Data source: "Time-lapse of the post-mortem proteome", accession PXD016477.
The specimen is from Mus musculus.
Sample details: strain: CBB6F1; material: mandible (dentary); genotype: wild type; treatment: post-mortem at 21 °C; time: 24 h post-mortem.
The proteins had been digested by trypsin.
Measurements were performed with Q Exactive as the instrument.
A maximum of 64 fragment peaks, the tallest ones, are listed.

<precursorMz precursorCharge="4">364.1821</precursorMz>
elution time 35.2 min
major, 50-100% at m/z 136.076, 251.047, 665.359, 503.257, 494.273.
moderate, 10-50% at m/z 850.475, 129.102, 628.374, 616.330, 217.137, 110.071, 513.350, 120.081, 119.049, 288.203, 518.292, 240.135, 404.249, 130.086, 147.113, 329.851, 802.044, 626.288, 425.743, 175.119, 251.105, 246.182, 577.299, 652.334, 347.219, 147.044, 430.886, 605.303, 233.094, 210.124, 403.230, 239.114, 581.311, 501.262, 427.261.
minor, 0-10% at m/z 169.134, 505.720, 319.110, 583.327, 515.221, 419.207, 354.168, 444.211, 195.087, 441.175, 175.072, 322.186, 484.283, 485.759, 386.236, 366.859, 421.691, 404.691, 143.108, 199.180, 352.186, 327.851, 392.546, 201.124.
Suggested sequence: YDSTHGKFNGTVK - high
Formula: C64H96N18O21
Calculated mass: 1452.6997 Da
Error: -0.3 ppm
Intensity explained: 48%
Precursor neutral mass: 1452.699 Da
Termini: one end was not made by the enzyme
Order not shown by the fragments: S3-T4, G6-K7, G10-T11
Labelled peaks: H immonium (110.071), F immonium (120.081), y1-H2O (129.102), y1-NH3 (130.086), Y immonium (136.076), y1 (147.113), int. HG (195.087), int. TV (201.124), int. TH (239.114), y2 (246.182), a2 (251.105), y9+++ (329.851), y4-H2O (386.236), y11+++ (392.546), y4 (404.249), y8++ (425.743), y12+++ (430.886), int. DSTH (441.175), y9-NH3++ (485.759), y9++ (494.273), y5-NH3 (501.262), y5 (518.292), y6 (665.359), y8 (850.475)